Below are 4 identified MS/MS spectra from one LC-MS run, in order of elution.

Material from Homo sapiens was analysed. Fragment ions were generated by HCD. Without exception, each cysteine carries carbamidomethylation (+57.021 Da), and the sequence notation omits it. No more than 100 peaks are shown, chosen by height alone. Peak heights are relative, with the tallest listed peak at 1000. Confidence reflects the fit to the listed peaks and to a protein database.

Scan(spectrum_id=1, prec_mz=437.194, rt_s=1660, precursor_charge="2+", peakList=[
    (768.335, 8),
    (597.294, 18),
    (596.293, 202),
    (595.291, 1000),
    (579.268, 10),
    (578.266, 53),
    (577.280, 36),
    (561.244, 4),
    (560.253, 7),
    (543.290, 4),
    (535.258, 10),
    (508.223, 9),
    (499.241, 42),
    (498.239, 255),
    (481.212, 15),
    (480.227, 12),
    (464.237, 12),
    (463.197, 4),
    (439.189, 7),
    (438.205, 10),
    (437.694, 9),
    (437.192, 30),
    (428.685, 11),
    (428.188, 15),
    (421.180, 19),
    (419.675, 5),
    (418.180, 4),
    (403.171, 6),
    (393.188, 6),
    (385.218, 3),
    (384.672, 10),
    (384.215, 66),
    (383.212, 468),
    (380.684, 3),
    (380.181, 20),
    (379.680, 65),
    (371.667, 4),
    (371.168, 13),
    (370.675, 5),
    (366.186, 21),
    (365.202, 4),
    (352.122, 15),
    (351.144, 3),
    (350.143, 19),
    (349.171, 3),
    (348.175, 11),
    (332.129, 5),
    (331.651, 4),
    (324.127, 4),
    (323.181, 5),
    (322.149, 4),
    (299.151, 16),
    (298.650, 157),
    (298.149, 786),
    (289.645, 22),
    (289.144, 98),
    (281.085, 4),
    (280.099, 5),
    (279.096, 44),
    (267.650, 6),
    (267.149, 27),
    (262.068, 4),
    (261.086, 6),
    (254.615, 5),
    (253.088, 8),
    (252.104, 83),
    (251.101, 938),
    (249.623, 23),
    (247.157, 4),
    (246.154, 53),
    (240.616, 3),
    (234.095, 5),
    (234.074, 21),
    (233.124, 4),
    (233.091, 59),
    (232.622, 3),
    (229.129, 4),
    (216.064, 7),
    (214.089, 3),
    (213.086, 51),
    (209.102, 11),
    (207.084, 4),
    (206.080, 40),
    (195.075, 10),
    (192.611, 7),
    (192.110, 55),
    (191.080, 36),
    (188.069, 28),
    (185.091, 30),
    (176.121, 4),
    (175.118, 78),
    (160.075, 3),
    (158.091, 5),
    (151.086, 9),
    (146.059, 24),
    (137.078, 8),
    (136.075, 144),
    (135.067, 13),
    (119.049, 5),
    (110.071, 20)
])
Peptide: DYPDHAR (secure)
Assigned peaks: Imm-H at 110.071 | Imm-Y at 136.075 | Imm-Y isotope at 137.078 | y_1-NH3 at 158.091 | y_1 at 175.118 | y_1 isotope at 176.121 | PD-CO internal at 185.091 | HA internal at 209.102 | PD internal at 213.086 | PD internal isotope at 214.089 | y_2-NH3 at 229.129 | y_4-H2O(2+) at 240.616 | y_2 at 246.154 | y_2 isotope at 247.157 | y_4(2+) at 249.623 | a_2 at 251.101 | a_2 isotope at 252.104 | b_2-H2O at 261.086 | b_2 at 279.096 | b_2 isotope at 280.099 | y_5-H2O(2+) at 289.144 | y_5-H2O(2+) isotope at 289.645 | y_5(2+) at 298.149 | y_5(2+) isotope at 298.650 | y_5(2+) 2nd isotope at 299.151 | DHA internal at 324.127 | PDH internal at 350.143 | PDH internal isotope at 351.144 | y_3-H2O at 365.202 | y_3-NH3 at 366.186 | y_6-H2O(2+) at 370.675 | y_6-NH3(2+) at 371.168 | y_6-NH3(2+) isotope at 371.667 | y_6(2+) at 379.680 | y_6(2+) isotope at 380.181 | y_6(2+) 2nd isotope at 380.684 | y_3 at 383.212 | y_3 isotope at 384.215 | y_3 2nd isotope at 385.218 | PDHA internal at 421.180 | precursor-H2O(2+) at 428.188 | precursor(2+) at 437.192 | precursor(2+) isotope at 437.694 | y_4-H2O at 480.227 | y_4-NH3 at 481.212 | y_4 at 498.239 | y_4 isotope at 499.241 | y_5-H2O at 577.280 | y_5-NH3 at 578.266 | y_5-NH3 isotope at 579.268 | y_5 at 595.291 | y_5 isotope at 596.293 | y_5 2nd isotope at 597.294

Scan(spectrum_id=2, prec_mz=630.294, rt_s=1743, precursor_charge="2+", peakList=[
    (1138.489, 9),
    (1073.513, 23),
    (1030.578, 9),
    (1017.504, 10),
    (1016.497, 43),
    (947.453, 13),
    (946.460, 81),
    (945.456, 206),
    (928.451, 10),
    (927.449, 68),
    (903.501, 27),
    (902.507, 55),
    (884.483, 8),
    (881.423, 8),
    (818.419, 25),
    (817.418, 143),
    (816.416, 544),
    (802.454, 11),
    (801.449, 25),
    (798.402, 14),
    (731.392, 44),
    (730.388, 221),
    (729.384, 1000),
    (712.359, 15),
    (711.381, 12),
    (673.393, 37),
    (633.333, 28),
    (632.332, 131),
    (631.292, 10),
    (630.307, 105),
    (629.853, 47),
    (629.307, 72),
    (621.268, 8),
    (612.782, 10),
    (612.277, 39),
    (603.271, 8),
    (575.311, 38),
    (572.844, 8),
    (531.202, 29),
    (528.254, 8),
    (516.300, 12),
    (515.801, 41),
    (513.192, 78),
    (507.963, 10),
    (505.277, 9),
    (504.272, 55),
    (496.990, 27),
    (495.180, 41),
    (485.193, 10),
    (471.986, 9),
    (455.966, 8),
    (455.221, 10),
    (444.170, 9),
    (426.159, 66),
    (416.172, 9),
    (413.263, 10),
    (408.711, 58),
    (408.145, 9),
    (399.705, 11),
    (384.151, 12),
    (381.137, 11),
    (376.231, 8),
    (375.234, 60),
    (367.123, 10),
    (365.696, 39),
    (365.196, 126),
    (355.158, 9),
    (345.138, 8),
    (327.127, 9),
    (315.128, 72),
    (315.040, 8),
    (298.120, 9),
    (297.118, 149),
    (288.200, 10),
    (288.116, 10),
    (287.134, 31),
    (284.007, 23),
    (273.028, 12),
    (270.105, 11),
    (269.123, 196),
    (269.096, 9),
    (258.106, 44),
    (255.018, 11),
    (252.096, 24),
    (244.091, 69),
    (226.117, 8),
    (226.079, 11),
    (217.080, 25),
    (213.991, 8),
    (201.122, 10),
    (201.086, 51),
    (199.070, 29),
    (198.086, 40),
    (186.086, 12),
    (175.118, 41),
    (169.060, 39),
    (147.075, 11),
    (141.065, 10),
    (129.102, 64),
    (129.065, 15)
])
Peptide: EGGAESPGAESLR (secure)
Assigned peaks: GA internal at 129.065 | b_2-H2O at 169.060 | y_1 at 175.118 | GGA internal at 186.086 | ES-H2O internal at 199.070 | AE internal at 201.086 | SL internal at 201.122 | ES internal at 217.080 | b_3-H2O at 226.079 | PGA internal at 226.117 | b_3 at 244.091 | GAE internal at 258.106 | AES-H2O internal at 270.105 | a_4 at 287.134 | AES internal at 288.116 | y_2 at 288.200 | b_4-H2O at 297.118 | b_4-H2O isotope at 298.120 | b_4 at 315.128 | GAES internal at 345.138 | PGAE internal at 355.158 | y_7(2+) at 365.196 | y_7(2+) isotope at 365.696 | y_3 at 375.234 | y_8-H2O(2+) at 399.705 | y_8(2+) at 408.711 | a_5 at 416.172 | b_5-H2O at 426.159 | b_5 at 444.170 | y_4 at 504.272 | y_4 isotope at 505.277 | b_6-H2O at 513.192 | y_11-H2O(2+) at 528.254 | b_6 at 531.202 | y_5 at 575.311 | y_6 at 632.332 | y_6 isotope at 633.333 | y_7-H2O at 711.381 | y_7-NH3 at 712.359 | y_7 at 729.384 | y_7 isotope at 730.388 | y_7 2nd isotope at 731.392 | y_8-H2O at 798.402 | y_8 at 816.416 | y_8 isotope at 817.418 | y_8 2nd isotope at 818.419 | y_9-H2O at 927.449 | y_9-H2O isotope at 928.451 | y_9 at 945.456 | y_9 isotope at 946.460 | y_10 at 1016.497 | y_10 isotope at 1017.504 | y_11 at 1073.513

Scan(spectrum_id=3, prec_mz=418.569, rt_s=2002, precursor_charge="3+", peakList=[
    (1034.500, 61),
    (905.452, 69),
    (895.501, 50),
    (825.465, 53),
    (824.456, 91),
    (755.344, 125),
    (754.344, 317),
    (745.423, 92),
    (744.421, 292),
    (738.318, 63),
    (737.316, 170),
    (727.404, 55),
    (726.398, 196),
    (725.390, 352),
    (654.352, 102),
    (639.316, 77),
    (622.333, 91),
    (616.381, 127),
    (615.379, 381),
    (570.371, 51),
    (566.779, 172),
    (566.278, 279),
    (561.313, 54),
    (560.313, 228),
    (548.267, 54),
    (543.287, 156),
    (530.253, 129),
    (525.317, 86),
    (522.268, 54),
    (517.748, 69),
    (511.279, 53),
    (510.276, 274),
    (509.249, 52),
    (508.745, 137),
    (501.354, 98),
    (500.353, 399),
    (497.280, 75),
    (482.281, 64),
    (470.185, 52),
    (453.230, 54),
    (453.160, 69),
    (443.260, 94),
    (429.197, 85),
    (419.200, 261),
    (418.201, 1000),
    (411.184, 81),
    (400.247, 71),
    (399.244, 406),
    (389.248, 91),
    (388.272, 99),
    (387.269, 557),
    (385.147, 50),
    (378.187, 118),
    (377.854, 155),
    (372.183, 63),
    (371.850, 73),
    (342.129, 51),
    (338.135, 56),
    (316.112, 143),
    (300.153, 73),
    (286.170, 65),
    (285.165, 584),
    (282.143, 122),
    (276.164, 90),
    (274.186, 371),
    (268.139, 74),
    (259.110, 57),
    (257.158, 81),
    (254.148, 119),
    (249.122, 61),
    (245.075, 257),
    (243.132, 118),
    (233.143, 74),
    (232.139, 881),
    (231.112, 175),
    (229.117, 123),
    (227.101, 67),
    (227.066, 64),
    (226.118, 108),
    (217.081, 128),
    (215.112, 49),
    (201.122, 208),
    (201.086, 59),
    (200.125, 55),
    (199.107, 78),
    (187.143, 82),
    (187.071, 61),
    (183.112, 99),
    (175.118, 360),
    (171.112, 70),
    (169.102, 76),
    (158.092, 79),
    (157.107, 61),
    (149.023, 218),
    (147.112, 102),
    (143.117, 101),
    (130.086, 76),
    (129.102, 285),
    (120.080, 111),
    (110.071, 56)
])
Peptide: RQPQEDLIVR (secure)
Assigned peaks: y_1-H2O at 157.107 | y_1-NH3 at 158.092 | y_1 at 175.118 | y_2-NH3 at 257.158 | b_2-NH3 at 268.139 | y_2 at 274.186 | b_2 at 285.165 | b_2 isotope at 286.170 | y_3 at 387.269 | y_3 isotope at 388.272 | PQED internal at 470.185 | a_4 at 482.281 | y_4 at 500.353 | y_4 isotope at 501.354 | b_4 at 510.276 | b_4 isotope at 511.279 | y_5 at 615.379 | y_5 isotope at 616.381 | b_5 at 639.316 | b_6-NH3 at 737.316 | b_6-NH3 isotope at 738.318 | y_6 at 744.421 | y_6 isotope at 745.423 | b_6 at 754.344 | b_6 isotope at 755.344

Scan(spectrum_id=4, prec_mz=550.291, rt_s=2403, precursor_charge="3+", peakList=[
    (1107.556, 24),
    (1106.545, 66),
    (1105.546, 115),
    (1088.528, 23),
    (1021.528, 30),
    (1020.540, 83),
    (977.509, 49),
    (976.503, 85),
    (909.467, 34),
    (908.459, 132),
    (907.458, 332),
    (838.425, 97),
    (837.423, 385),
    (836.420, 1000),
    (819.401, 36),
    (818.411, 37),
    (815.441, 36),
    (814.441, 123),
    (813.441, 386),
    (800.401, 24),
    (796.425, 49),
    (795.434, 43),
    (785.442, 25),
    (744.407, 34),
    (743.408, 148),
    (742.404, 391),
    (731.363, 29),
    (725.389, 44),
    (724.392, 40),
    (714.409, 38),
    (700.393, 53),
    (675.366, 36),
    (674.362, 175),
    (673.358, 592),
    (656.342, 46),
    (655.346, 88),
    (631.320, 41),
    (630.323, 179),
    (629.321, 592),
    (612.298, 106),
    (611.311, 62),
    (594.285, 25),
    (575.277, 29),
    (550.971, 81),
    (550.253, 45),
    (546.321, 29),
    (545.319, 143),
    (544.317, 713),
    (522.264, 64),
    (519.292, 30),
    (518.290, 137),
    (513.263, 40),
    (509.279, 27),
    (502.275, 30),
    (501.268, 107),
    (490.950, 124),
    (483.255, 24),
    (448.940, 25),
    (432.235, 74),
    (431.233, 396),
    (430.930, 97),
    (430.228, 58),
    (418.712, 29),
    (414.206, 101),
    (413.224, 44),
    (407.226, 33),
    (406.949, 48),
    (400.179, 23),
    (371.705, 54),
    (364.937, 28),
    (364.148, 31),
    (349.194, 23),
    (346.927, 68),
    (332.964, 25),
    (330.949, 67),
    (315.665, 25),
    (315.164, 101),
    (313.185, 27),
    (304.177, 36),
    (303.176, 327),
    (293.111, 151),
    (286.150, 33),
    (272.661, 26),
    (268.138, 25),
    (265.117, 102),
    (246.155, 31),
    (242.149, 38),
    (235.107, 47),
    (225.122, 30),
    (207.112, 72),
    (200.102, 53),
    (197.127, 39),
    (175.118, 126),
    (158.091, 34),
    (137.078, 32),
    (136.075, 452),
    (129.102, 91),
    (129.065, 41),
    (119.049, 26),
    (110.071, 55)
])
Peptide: KTAEAQLAYELQGAR (secure)
Assigned peaks: GA internal at 129.065 | Imm-Y at 136.075 | Imm-Y isotope at 137.078 | y_1-NH3 at 158.091 | y_1 at 175.118 | AQ internal at 200.102 | AY-CO internal at 207.112 | AY internal at 235.107 | QL internal at 242.149 | y_2 at 246.155 | YE-CO internal at 265.117 | y_5(2+) at 272.661 | y_3-NH3 at 286.150 | YE internal at 293.111 | y_3 at 303.176 | y_3 isotope at 304.177 | AQL internal at 313.185 | b_6(2+) at 315.164 | b_6(2+) isotope at 315.665 | AYE internal at 364.148 | b_7(2+) at 371.705 | AEAQ internal at 400.179 | b_8(2+) at 407.226 | y_4-H2O at 413.224 | y_4-NH3 at 414.206 | y_7(2+) at 418.712 | b_4 at 430.228 | y_4 at 431.233 | y_4 isotope at 432.235 | b_5-H2O at 483.255 | b_5 at 501.268 | b_5 isotope at 502.275 | y_5 at 544.317 | y_5 isotope at 545.319 | y_5 2nd isotope at 546.321 | b_6-H2O at 611.311 | b_6-NH3 at 612.298 | b_6 at 629.321 | b_6 isotope at 630.323 | y_6-H2O at 655.346 | y_6 at 673.358 | y_6 isotope at 674.362 | y_6 2nd isotope at 675.366 | a_7 at 714.409 | b_7-H2O at 724.392 | b_7 at 742.404 | b_7 isotope at 743.408 | b_7 2nd isotope at 744.407 | a_8 at 785.442 | b_8-H2O at 795.434 | b_8 at 813.441 | b_8 isotope at 814.441 | b_8 2nd isotope at 815.441 | y_7-H2O at 818.411 | y_7-NH3 at 819.401 | y_7 at 836.420 | y_7 isotope at 837.423 | y_7 2nd isotope at 838.425 | y_8 at 907.458 | y_8 isotope at 908.459 | y_8 2nd isotope at 909.467 | b_9 at 976.503 | b_9 isotope at 977.509 | y_9 at 1020.540 | b_10-NH3 at 1088.528 | b_10 at 1105.546 | b_10 isotope at 1106.545 | b_10 2nd isotope at 1107.556